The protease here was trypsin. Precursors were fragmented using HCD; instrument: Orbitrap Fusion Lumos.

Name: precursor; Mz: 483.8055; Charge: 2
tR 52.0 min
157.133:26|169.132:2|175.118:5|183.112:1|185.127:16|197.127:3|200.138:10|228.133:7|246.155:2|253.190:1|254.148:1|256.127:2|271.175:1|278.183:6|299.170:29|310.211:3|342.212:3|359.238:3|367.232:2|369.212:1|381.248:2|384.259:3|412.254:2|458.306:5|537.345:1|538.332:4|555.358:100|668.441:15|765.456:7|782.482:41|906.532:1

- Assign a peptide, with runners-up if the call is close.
  1) ALNLPVLAR, confident, 99%

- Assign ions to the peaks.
    157.133 a2
  169.132 int PV-CO
  175.118 y1
  185.127 b2
  197.127 int PV
  200.138 int LN-CO
  228.133 int LN
  246.155 y2
  271.175 a3
  278.183 y5 2+
  299.170 b3
  310.211 int LPV
  342.212 y3-NH3
  359.238 y3
  381.248 int PVLA
  384.259 a4
  412.254 b4
  458.306 y4
  538.332 y5-NH3
  555.358 y5
  668.441 y6
  765.456 y7-NH3
  782.482 y7

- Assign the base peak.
  At m/z 555.358: y5, corresponding to the last 5 residues (PVLAR), charge 1+.

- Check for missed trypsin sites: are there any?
  There are none.